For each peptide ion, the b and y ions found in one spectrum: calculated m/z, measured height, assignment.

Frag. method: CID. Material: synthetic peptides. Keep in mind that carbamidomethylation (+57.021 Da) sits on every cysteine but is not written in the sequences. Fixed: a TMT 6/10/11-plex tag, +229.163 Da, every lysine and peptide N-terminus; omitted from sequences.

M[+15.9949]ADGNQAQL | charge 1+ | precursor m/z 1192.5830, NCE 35
377.206 (50) b1+
448.243 (60) b2+
563.270 (600) b3+
573.299 (20) y5+
620.291 (30) b4+
734.334 (120) b5+
745.348 (30) y7+
816.385 (90) y8+
862.393 (410) b6+
933.430 (580) b7+
1061.488 (1000) b8+

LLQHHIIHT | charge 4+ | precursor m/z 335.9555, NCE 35
120.066 (113) y1+
129.066 (21) y2++
242.150 (186) y4++
253.142 (62) y6+++
257.124 (52) y2+
286.843 (258) b5+++
295.828 (10) y7+++
310.679 (103) y5++
324.538 (134) b6+++
343.254 (1000) b1+
361.232 (41) b4++
362.232 (31) b7+++
370.208 (402) y3+
379.209 (742) y6++
407.919 (763) b8+++
429.761 (423) b5++
443.238 (247) y7++
456.338 (289) b2+
483.293 (82) y4+
486.303 (124) b6++
499.780 (72) y8++
542.845 (299) b7++
584.397 (31) b3+
620.352 (31) y5+
721.456 (31) b4+

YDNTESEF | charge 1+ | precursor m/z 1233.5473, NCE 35
393.234 (50) b1+
508.260 (390) b2+
622.303 (130) b3+
723.351 (120) b4+
852.394 (570) b5+
939.426 (270) b6+
1068.468 (1000) b7+

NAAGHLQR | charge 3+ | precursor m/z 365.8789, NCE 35
175.119 (120) y1+
208.634 (10) y3++
277.164 (550) y4++
303.178 (340) y2+
305.675 (250) y5++
341.193 (790) y6++
344.213 (70) b1+
376.712 (20) y7++
397.230 (130) b6++
415.250 (320) b2+
416.262 (1000) y3+
461.259 (260) b7++
486.287 (190) b3+
543.309 (660) b4+
553.320 (80) y4+
610.342 (200) y5+
680.368 (50) b5+
681.379 (20) y6+

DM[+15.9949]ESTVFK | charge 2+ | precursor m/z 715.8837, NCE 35
345.197 (655) b1+
376.276 (569) y1+
470.271 (17) y6++
492.233 (103) b2+
523.344 (948) y2+
621.275 (396) b3+
622.413 (362) y3+
708.307 (207) b4+
723.460 (241) y4+
809.355 (224) b5+
810.492 (1000) y5+
908.423 (362) b6+
939.535 (310) y6+
1055.492 (379) b7+
1086.570 (328) y7+

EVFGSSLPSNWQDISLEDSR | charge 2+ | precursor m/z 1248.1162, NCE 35
359.213 (57) b1+
377.178 (45) y3+
458.281 (136) b2+
506.221 (34) y4+
605.350 (114) b3+
619.305 (57) y5+
624.796 (11) y10++
662.371 (80) b4+
706.337 (136) y6+
749.403 (136) b5+
773.860 (34) y13++
819.421 (534) y7+
830.402 (23) y14++
836.435 (295) b6+
873.918 (34) y15++
917.434 (91) y16++
934.448 (227) y8+
949.519 (477) b7+
1019.479 (80) y18++
1046.572 (34) b8+
1062.506 (125) y9+
1069.013 (57) y19++
1133.604 (114) b9+
1362.628 (57) y11+
1433.726 (114) b11+
1449.661 (102) y12+
1546.713 (1000) y13+
1561.785 (125) b12+
1659.797 (102) y14+
1676.812 (455) b13+
1746.829 (91) y15+
1789.896 (159) b14+
1833.861 (91) y16+
1876.928 (57) b15+
1890.883 (136) y17+
1990.012 (45) b16+